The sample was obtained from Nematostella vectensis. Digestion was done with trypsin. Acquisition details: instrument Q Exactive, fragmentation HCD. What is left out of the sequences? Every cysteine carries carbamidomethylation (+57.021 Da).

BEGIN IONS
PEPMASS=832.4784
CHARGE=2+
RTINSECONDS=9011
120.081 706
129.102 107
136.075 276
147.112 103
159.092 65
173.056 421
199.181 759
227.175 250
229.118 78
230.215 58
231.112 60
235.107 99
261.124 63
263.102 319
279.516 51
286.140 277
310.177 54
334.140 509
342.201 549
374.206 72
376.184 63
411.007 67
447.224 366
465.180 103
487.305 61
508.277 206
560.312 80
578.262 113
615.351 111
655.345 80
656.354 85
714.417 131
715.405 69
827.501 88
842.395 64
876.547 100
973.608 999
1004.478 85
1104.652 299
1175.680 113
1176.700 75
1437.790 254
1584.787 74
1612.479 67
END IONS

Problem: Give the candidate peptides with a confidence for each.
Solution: LIDFAMPYIIQVLK [very high, 99%]

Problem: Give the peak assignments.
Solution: 120.081 = Imm-F, 129.102 = y1-H2O, 136.075 = Imm-Y, 147.112 = y1, 199.181 = a2, 227.175 = b2, 229.118 = ID internal, 235.107 = DF-CO internal, 261.124 = PY internal, 263.102 = DF internal, 334.140 = DFA internal, 342.201 = b3, 374.206 = PYI internal, 376.184 = IDF internal, 447.224 = IDFA internal, 465.180 = DFAM internal, 487.305 = y8++, 560.312 = b5, 615.351 = PYIIQ internal, 714.417 = PYIIQV internal, 876.547 = y7, 973.608 = y8, 1104.652 = y9, 1175.680 = y10, 1437.790 = y12